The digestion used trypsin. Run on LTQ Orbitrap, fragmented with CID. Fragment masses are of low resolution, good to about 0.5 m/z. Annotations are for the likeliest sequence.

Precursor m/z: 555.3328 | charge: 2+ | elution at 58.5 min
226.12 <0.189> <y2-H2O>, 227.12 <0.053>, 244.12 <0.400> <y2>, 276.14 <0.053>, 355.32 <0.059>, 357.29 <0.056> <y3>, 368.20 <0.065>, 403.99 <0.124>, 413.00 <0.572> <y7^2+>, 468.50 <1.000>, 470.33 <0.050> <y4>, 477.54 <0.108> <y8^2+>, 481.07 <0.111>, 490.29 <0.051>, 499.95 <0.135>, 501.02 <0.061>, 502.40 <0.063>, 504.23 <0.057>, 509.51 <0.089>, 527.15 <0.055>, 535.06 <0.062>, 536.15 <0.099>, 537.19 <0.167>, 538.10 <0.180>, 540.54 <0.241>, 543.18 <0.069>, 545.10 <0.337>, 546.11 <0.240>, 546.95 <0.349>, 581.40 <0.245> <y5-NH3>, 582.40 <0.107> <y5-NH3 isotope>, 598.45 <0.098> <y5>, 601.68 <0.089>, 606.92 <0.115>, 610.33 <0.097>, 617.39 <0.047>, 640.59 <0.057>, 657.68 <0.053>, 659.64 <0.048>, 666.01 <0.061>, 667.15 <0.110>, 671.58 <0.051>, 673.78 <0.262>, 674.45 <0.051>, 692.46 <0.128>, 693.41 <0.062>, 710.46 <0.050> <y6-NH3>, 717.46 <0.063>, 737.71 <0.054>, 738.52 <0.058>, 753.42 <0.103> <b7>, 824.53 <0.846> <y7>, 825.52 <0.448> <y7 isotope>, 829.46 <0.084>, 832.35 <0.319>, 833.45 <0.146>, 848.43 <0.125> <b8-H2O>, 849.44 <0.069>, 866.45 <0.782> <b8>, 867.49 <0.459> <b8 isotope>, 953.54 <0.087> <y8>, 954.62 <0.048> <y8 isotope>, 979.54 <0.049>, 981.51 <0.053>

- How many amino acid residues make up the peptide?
  10 residues in total.

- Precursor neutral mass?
  That works out to 1108.651 Da: (m/z − 1.00728) × 2.

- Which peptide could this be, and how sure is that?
  1) GVEPEKIIPK (0.99)

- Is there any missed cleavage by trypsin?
  Uncut after K6; total 1.

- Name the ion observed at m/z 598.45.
  Ion: y5. m/z: 598.45. Corresponds to the last 5 residues (KIIPK), charge 1+.

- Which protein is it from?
  Asparagine synthetase, nodule [glutamine-hydrolyzing] (AS1, P19251, Pisum sativum), residues 565 to 574; the same sequence is also encoded elsewhere (other genes: 1).

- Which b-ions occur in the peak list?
  b7 and b8.